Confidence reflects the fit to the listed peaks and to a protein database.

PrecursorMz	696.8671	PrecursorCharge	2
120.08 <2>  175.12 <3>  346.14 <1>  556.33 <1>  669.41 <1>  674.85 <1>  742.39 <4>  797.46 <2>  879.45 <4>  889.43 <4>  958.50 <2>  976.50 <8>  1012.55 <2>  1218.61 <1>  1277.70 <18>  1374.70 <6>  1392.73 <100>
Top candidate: DTFSQQILRER
Confidence: about even
Neutral mass: 1391.720 Da
Identified fragments: 120.08 is immonium F; 175.12 is y(1); 346.14 is b(3)-18; 556.33 is y(4)-17; 669.41 is y(5)-17; 797.46 is y(6)-17; 1012.55 is y(8)-17; 1218.61 is b(10); 1277.70 is y(10); 1392.73 is precursor

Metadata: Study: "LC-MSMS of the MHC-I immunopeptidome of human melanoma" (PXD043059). The sample derives from Homo sapiens. Experimental condition: extract: MHC class I immunoprecipitated peptides. No protease step here; the peptides were measured undigested. Mass spectrometer: orbitrap.